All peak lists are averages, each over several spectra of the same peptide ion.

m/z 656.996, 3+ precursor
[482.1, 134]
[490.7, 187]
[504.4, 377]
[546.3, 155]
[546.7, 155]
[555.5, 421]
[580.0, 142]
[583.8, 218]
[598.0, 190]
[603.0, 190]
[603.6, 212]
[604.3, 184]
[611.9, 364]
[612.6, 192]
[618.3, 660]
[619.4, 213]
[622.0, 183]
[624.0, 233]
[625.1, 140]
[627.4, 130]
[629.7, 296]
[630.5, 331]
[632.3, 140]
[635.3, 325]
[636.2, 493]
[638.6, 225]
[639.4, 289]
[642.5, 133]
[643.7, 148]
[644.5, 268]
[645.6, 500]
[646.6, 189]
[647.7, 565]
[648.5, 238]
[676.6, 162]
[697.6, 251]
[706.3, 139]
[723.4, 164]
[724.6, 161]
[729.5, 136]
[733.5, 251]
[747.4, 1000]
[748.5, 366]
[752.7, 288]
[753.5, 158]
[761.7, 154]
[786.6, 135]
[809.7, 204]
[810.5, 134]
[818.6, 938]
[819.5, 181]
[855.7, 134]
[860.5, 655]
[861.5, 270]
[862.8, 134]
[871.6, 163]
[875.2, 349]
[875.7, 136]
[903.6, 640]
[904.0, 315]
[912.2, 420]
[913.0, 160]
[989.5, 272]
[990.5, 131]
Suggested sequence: YGLNQM[+15.9949]KEELENPFLK
Confidence: high, 99%
Mods: oxidation on M6
Chemical formula: C88H137N21O28S
Theoretical neutral mass: 1967.9663 Da
Backbone bonds with an ion: 11 of 15
Protein's organism: Schizosaccharomyces pombe
Residues whose order the peaks leave open: N4-Q5, K7-E8, P13-L15
Explained peaks: 747.4 -> y6; 818.6 -> y13++; 618.3 -> y5; 860.5 -> y7; 903.6 -> y15++; 555.5 -> b9++; 912.2 -> b15++; 504.4 -> y4; 748.5 -> y6 isotope; 611.9 -> b10++; 875.2 -> y14++; 989.5 -> y8; 861.5 -> y7 isotope; 697.6 -> y11++; 733.5 -> b12++; 624.0 -> y10++; 619.4 -> y5 isotope; 490.7 -> b8++; 723.4 -> b6; 676.6 -> b11++; 706.3 -> b6-NH3; 990.5 -> y8 isotope

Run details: The sample was prepared from Schizosaccharomyces pombe. The data were collected using CID fragmentation. Fragments were measured at unit resolution, so match them within 0.5 m/z.